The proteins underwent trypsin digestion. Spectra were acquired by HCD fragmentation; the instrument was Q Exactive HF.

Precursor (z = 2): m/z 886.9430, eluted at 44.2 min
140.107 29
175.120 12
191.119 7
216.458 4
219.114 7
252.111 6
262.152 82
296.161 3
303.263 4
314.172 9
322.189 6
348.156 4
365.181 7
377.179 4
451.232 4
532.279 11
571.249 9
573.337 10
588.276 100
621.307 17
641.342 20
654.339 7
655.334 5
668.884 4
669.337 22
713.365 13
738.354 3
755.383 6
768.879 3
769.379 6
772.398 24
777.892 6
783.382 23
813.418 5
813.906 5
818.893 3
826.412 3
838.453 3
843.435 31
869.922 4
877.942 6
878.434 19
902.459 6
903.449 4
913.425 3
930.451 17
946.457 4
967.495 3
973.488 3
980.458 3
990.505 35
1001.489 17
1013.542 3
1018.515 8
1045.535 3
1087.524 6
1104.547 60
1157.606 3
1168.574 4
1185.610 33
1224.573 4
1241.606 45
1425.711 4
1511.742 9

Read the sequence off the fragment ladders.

With a charge of 2+, the precursor at m/z 886.9430 amounts to 1771.871 Da as a neutral molecule.

y series read C-terminus first; origin at water plus a proton (19.018):
y1 175.120: +156.102 = R
y2 262.152: +87.032 = S
y3 377.179: +115.027 = D
y5 588.276: +211.097 = a mass that would fit N + P
y ion 772.398: +184.122 = a mass that would fit A + L/I
y ion 843.435: +71.037 = A
y ion 990.505: +147.070 = F
y ion 1104.547: +114.042 = N
y ion 1241.606: +137.059 = H
Delta mass, final y ion to intact peptide (MH+): 531.27 = residues not identified by this step

The b series goes from the N-terminus, and its starting value is a proton (1.007):
b2 219.114: +218.107 = a mass that would fit A + F
b3 348.156: +129.042 = E
b ion 532.279: +184.123 = a mass that would fit A + L/I
b ion 669.337: +137.058 = H
b ion 783.382: +114.045 = N
b ion 930.451: +147.069 = F
b ion 1001.489: +71.038 = A
b ion 1185.610: +184.121 = a mass that would fit A + L/I
b ion 1511.742: +326.132 = a gap consistent with Y + Y
Step from the final b ion to the whole peptide (MH+ - H2O): 243.13 = a mass that would fit D + K, or R + S

Sequence with mass gaps: (218.107 Da)E(184.123 Da)HNFA(184.121 Da)(211.097 Da)DSR.

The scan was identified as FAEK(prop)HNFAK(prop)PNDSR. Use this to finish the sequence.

218.107 Da is FA, whose residues add up to 218.106.
184.123 Da is K(prop), whose residues add up to 184.121.
184.121 Da is K(prop), whose residues add up to 184.121.
211.097 Da is PN, whose residues add up to 211.096.
The peptide's calculated mass is 1771.864 Da.

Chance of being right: 90%
Interpreted peaks: 175.120 (y1) | 262.152 (y2) | 377.179 (y3) | 588.276 (y5) | 772.398 (y6) | 843.435 (y7) | 990.505 (y8) | 1104.547 (y9) | 1241.606 (y10) | 621.307 (y10++) | 713.365 (y11++) | 777.892 (y12++) | 219.114 (b2) | 348.156 (b3) | 532.279 (b4) | 669.337 (b5) | 783.382 (b6) | 930.451 (b7) | 1001.489 (b8) | 1185.610 (b9) | 1511.742 (b12) | 571.249 (y5-NH3) | 826.412 (y7-NH3) | 1087.524 (y9-NH3) | 1224.573 (y10-NH3) | 768.879 (y12-H2O++) | 769.379 (y12-NH3++) | 913.425 (b7-NH3) | 1168.574 (b9-NH3) | 191.119 (a2) | 641.342 (a5) | 755.383 (a6) | 902.459 (a7) | 973.488 (a8) | 877.942 (parent-H2O++) | 878.434 (parent-NH3++) | 252.111 (int HN) | 296.161 (int EK(prop)-H2O) | 314.172 (int EK(prop)) | 322.189 (int K(prop)H) | 451.232 (int EK(prop)H)